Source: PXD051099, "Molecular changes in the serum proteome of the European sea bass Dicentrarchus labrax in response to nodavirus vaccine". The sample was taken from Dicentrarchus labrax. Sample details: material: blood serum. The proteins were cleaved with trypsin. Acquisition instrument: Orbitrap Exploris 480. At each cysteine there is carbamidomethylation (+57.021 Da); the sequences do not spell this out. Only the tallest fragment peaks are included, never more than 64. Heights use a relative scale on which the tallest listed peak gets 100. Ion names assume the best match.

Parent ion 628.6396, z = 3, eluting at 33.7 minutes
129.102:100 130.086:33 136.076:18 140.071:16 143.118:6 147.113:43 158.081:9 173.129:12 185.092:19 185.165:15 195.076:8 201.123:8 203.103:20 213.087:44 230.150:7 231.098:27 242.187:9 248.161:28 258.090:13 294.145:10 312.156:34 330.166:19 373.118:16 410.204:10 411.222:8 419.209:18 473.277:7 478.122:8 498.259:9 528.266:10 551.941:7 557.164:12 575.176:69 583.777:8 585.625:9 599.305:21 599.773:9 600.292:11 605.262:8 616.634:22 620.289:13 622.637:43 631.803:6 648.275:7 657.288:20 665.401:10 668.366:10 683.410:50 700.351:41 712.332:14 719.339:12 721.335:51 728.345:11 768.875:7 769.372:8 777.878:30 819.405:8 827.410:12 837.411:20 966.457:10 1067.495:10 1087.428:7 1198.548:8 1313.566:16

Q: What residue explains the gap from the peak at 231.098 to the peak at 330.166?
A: With a residue mass of 99.068, valine (V) matches the gap of 99.068.

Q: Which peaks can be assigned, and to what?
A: y1+ 147.113, y2+ 248.161, y3+ 411.222, y4+ 498.259, y5+ 599.305, y6+ 700.351, y7+ 837.411, y7++ 419.209, y8+ 966.457, y9+ 1067.495, y10+ 1198.548, y10++ 599.773, y11+ 1313.566, y11++ 657.288, y12++ 721.335, y13++ 777.878, y14++ 827.410, y14+++ 551.941, y15+++ 585.625, b2+ 231.098, b3+ 330.166, y1-H2O+ 129.102, y1-NH3+ 130.086, y2-H2O+ 230.150, y7-H2O+ 819.405, y7-H2O++ 410.204, y12-H2O++ 712.332, y13-H2O++ 768.875, y13-NH3++ 769.372, b2-H2O+ 213.087, b3-H2O+ 312.156, b6-H2O+ 668.366, b10-H2O++ 583.777, b13-H2O++ 728.345, a2+ 203.103, parent-H2O+++ 622.637, int. TV-CO 173.129, int. TV 201.123, int. IK 242.187, imm(Y) 136.076

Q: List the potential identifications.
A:
- ETVIKDMTEHTTSYTK, very high